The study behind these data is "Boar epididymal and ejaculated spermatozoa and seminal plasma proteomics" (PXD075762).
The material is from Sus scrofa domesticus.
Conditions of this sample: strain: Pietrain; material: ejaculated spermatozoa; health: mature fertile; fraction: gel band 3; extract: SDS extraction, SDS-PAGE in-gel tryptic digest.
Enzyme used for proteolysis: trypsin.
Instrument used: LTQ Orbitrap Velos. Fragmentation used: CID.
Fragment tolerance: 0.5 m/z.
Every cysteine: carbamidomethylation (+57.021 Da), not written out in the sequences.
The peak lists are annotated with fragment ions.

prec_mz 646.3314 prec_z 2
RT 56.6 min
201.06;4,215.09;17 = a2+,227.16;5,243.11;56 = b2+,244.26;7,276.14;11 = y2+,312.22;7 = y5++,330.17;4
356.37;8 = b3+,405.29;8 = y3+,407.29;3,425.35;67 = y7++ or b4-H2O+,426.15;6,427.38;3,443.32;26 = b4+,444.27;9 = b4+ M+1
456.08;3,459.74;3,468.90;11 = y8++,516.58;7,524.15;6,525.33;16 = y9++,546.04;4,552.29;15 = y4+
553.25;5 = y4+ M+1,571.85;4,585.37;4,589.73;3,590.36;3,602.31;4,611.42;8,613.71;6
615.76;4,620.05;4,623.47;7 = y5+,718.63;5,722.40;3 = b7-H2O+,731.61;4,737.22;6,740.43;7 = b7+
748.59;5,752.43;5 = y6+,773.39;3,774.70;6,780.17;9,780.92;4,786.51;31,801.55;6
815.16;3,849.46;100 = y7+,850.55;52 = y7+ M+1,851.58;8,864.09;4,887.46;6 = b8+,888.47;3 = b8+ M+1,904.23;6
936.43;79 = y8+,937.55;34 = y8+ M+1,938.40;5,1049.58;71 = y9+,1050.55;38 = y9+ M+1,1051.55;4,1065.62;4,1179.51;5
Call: IEISPEAFETR
Estimated confidence: 0.99
Modified residues: none
Elemental formula: C57H90N14O20
Calculated mass: 1290.6456 Da
Share of listed intensity explained: 75%
Bonds covered: 8 of 10
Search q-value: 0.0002